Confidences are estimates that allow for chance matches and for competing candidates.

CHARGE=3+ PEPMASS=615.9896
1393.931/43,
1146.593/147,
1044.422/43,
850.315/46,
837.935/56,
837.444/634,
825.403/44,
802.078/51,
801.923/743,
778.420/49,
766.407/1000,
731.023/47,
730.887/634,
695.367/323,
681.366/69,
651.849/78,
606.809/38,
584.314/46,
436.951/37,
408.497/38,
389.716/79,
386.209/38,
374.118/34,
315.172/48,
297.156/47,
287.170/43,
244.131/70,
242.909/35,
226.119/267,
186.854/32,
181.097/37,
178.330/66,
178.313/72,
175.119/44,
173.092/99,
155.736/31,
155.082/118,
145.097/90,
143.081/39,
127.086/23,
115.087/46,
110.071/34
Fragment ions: 175.12 = y(1) +R, 584.31 = y(5), 681.37 = y(6) +P, 778.42 = y(7) +P, 389.72 = y(7)++, 1146.59 = y(11), 651.85 = y(12)++ +R, 695.37 = y(13)++ +S, 730.89 = y(14)++ +A, 766.41 = y(15)++ +A, 801.92 = y(16)++ +A, 837.44 = y(17)++ +A, 173.09 = b(2) +AT, 244.13 = b(3) +A, 315.17 = b(4) +A, 386.21 = b(5) +A, 155.08 = b(2)-H2O, 226.12 = b(3)-H2O, 297.16 = b(4)-H2O, 145.10 = a(2), 287.17 = a(4), 115.09 = internal AA-CO, 143.08 = internal AA
Proposed peptides:
1) ATAAAASRPPSSPPPNTPR (99%)
Modified residues: none | Chemical formula: C78H128N26O26 | Monoisotopic mass: 1844.9493 Da | Mass error: -1.3 ppm | Cleavages seen: 11 of 18 | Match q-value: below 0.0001 | Specificity: one end was not made by the enzyme | Order taken from the database: A1-T2, P9-S12, P15-P18

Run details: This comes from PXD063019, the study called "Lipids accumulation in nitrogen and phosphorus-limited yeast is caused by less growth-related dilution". Species in the dataset: Yarrowia lipolytica and Rhodotorula toruloides. Sample details: strain: IFO0880; material: cells; method: label-free data-dependent acquisition, Orbitrap Fusion Lumos. Proteins were cut into peptides with trypsin. The fragmentation method was HCD.